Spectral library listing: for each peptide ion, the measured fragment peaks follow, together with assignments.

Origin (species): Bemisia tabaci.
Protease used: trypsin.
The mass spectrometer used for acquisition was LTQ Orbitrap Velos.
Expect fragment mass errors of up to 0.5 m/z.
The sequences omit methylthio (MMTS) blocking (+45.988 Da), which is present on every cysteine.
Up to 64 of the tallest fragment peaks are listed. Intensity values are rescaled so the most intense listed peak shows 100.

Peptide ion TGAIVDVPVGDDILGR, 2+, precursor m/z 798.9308
299.4 [4]
315.5 [2]
327.4 [3]
328.4 [1]
329.5 [1]
343.4 [4]
384.4 [6]
385.4 [1]
397.5 [1]
414.5 [1]
424.5 [2]
426.4 [2]
431.5 [2]
440.4 [1]
442.4 [5] <b5>
445.3 [1]
458.4 [2]
511.3 [3]
519.2 [10]
520.3 [2]
521.3 [1]
525.5 [1]
528.3 [2]
539.2 [10] <b6-H2O>
540.3 [1] <b6-H2O iso1>
543.2 [2]
547.2 [5]
557.2 [13] <b6>
558.2 [2] <b6 iso1>
611.4 [2]
628.3 [4]
638.3 [10] <b7-H2O>
639.4 [2] <b7-H2O iso1>
656.3 [27] <b7>
657.3 [7] <b7 iso1>
684.5 [2] <y13^2>
688.3 [1]
691.3 [8]
692.4 [2]
708.8 [2]
745.3 [5] <y7>
746.5 [1] <y7 iso1>
776.6 [2]
781.3 [1]
789.7 [2]
790.4 [2]
852.4 [3] <b9>
870.5 [2]
906.3 [8]
907.4 [4]
941.4 [100] <y9>
942.4 [34] <y9 iso1>
1033.4 [1]
1040.4 [9] <y10>
1041.4 [5] <y10 iso1>
1050.4 [29]
1051.4 [16]
1069.3 [2]
1155.4 [21] <y11>
1156.5 [10] <y11 iso1>
1254.5 [14] <y12>
1255.5 [5] <y12 iso1>
1270.4 [4]
1271.5 [2]
Confidence: 0.99

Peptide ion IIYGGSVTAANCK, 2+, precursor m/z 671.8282
199.2 [9] <a2>
227.2 [10] <b2>
228.1 [2]
296.3 [2]
334.5 [2]
345.6 [3]
390.4 [5]
391.5 [2]
393.4 [1]
395.5 [2]
410.3 [8]
446.4 [3]
447.4 [4] <b4>
464.3 [3]
471.4 [2]
476.4 [2] <a5>
481.2 [10] <y4>
504.3 [3] <b5>
540.9 [2]
549.8 [14] <y11-H2O^2>
551.1 [2]
552.2 [12] <y5>
553.2 [2] <y5 iso1>
558.8 [99] <y11^2>
573.2 [4] <b6-H2O>
591.3 [3] <b6>
615.3 [6] <y12^2>
644.1 [2]
653.2 [37] <y6>
654.3 [13] <y6 iso1>
659.8 [2]
662.1 [3]
663.0 [14] <precursor-H2O^2>
690.4 [5] <b7>
746.5 [2]
752.3 [14] <y7>
753.4 [3] <y7 iso1>
773.4 [3] <b8-H2O>
791.5 [3] <b8>
820.7 [1]
839.3 [11] <y8>
840.3 [2] <y8 iso1>
844.2 [4]
845.3 [2]
850.5 [2]
862.4 [3] <b9>
863.5 [2] <b9 iso1>
896.3 [22] <y9>
897.3 [6] <y9 iso1>
906.7 [3]
907.5 [4]
914.4 [2]
915.4 [5] <b10-H2O>
916.4 [1] <b10-H2O iso1>
933.4 [5] <b10>
934.4 [2] <b10 iso1>
953.3 [41] <y10>
954.3 [12] <y10 iso1>
1047.4 [3] <b11>
1048.5 [2] <b11 iso1>
1098.3 [5]
1099.4 [3]
1116.3 [100] <y11>
1117.3 [36] <y11 iso1>
Confidence: 0.99

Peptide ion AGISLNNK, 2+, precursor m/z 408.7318
129.2 [3]
149.0 [6]
175.1 [3]
186.1 [4]
197.1 [3]
199.2 [4]
211.8 [3]
214.2 [5] <a3>
227.3 [5]
242.2 [12] <b3>
246.2 [3]
302.7 [6]
310.7 [3]
311.4 [10] <b4-H2O>
329.4 [10] <b4>
336.6 [3]
342.7 [3]
345.0 [39] <y6^2>
367.3 [5]
368.2 [4]
373.5 [9] <y7^2>
374.3 [6]
375.5 [14] <y3>
378.4 [3]
379.4 [5]
382.8 [8]
383.7 [3]
386.6 [4]
387.5 [7]
390.8 [5]
391.7 [12]
396.5 [6]
397.5 [3]
398.1 [3]
400.1 [57] <precursor-H2O^2>
401.1 [7]
402.4 [20]
424.2 [7]
442.3 [9] <b5>
459.5 [3]
461.4 [3]
464.1 [3]
466.5 [4]
467.4 [5]
477.3 [6]
486.0 [5]
488.4 [34] <y4>
489.3 [9] <y4 iso1>
505.9 [32]
520.6 [2]
525.1 [3]
547.3 [8]
556.3 [2] <b6>
560.4 [3]
574.3 [7]
575.3 [100] <y5>
576.2 [10] <y5 iso1>
589.3 [4]
590.3 [17]
602.4 [8]
617.3 [5]
618.4 [5]
688.4 [8] <y6>
745.3 [4]
Confidence: 0.99

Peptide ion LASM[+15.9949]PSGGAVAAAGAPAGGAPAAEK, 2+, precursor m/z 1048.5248
515.3 [20] <y5>
534.0 [5] <y13^2>
586.3 [6] <y6>
685.3 [4]
700.4 [11] <y8>
756.3 [4]
770.4 [4] <b9-H2O>
771.5 [4]
788.4 [5] <b9>
792.9 [6]
839.6 [19] <y21^2>
850.4 [5] <y10-H2O>
853.5 [5]
862.1 [4]
868.4 [100] <y10>
869.4 [39] <y10 iso1>
870.5 [8]
887.4 [12] <b10>
913.1 [5] <y22^2>
939.4 [15] <y11>
940.4 [12]
956.6 [12] <y23^2>
958.4 [8] <b11>
959.3 [4] <b11 iso1>
996.4 [42] <y12>
997.5 [26] <y12 iso1>
1011.3 [7] <b12-H2O>
1016.6 [23]
1017.4 [6]
1023.4 [3]
1029.4 [10] <b12>
1030.5 [10]
1031.5 [25]
1039.9 [16]
1067.4 [34] <y13>
1068.4 [15] <y13 iso1>
1082.4 [6] <b13-H2O>
1100.4 [10] <b13>
1101.4 [6] <b13 iso1>
1138.4 [27] <y14>
1139.5 [19]
1140.5 [4]
1157.5 [5] <b14>
1164.5 [6]
1209.5 [41] <y15>
1210.5 [38] <y15 iso1>
1211.4 [13]
1228.4 [32] <b15>
1229.5 [15] <b15 iso1>
1230.4 [7]
1308.5 [15] <y16>
1309.5 [10] <y16 iso1>
1379.6 [6] <y17>
1396.5 [8] <b17>
1445.4 [4]
1446.3 [4]
1493.5 [7] <y19>
1563.5 [6]
1581.6 [15] <b20>
1582.5 [13] <b20 iso1>
1583.6 [4]
1677.6 [19] <y21>
1678.6 [13]
1950.7 [4]
Confidence: 0.99

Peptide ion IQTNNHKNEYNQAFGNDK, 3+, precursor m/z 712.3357
397.4 [6]
433.4 [7]
473.2 [6]
496.2 [5]
540.3 [11] <b9^2>
580.2 [12] <y5>
581.3 [6] <y5 iso1>
604.5 [8]
613.9 [5]
622.0 [10] <b10^2>
626.2 [14]
631.6 [9]
632.4 [8]
639.9 [27]
648.4 [9]
649.4 [6]
651.3 [17] <y6>
652.3 [7] <y6 iso1>
655.5 [5]
663.0 [8]
663.9 [12] <b17^3>
668.5 [5]
669.2 [23]
674.4 [7]
675.1 [5]
678.6 [5]
679.5 [6]
680.6 [7]
685.7 [5]
689.6 [7]
692.7 [12]
693.6 [7]
694.7 [15]
695.6 [21]
701.0 [69]
703.2 [10]
704.1 [21]
742.6 [6]
743.4 [6]
762.3 [6] <y7-NH3>
778.5 [7] <b13^2>
779.4 [13] <y7>
782.7 [6]
843.3 [12]
852.1 [7]
888.5 [6]
893.3 [10] <y8>
894.3 [5] <y8 iso1>
897.0 [11] <y15^2>
929.5 [5]
930.6 [5]
937.5 [5] <b16^2>
938.7 [20]
939.4 [12]
947.5 [100] <y16^2>
948.4 [23]
953.4 [33]
986.1 [7]
994.5 [8]
995.2 [7]
995.9 [5]
1002.7 [5]
1003.5 [7]
1056.2 [8]
Confidence: 0.99

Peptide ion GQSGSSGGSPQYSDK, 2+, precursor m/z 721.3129
349.3 [9] <y3>
417.4 [4]
451.3 [4]
468.3 [4]
486.3 [7] <b6-H2O>
504.2 [5] <b6>
512.2 [13] <y4>
513.3 [5]
556.4 [4]
557.3 [6]
574.2 [9]
575.2 [7]
593.2 [4]
600.3 [4] <b8-H2O>
611.4 [4]
619.9 [20] <y13-H2O^2>
628.9 [44] <y13^2>
629.8 [4]
657.0 [7]
669.2 [8]
670.3 [7]
685.5 [7]
686.4 [8]
687.2 [16] <b9-H2O>
688.3 [10]
689.3 [6]
694.6 [14]
695.3 [6]
703.5 [82]
704.4 [72]
705.3 [28]
706.3 [4]
709.7 [4]
710.5 [5]
712.5 [100] <precursor-H2O^2>
713.3 [25]
737.3 [45] <y6>
738.3 [14] <y6 iso1>
769.9 [5]
810.6 [5]
824.3 [13] <y7>
825.3 [8] <y7 iso1>
861.1 [4]
881.3 [17] <y8>
882.3 [10] <y8 iso1>
912.4 [4] <b11-H2O>
930.2 [6] <b11>
931.3 [4] <b11 iso1>
938.3 [31] <y9>
939.3 [18] <y9 iso1>
1025.3 [26] <y10>
1026.3 [10] <y10 iso1>
1075.3 [5] <b12-H2O>
1076.3 [6] <b12-NH3>
1093.2 [8] <b12>
1094.3 [6]
1112.3 [7] <y11>
1113.2 [4] <y11 iso1>
1169.3 [12] <y12>
1170.3 [10] <y12 iso1>
1256.4 [18] <y13>
1257.3 [13] <y13 iso1>
1258.3 [4]
1295.3 [4] <b14>
Confidence: 0.99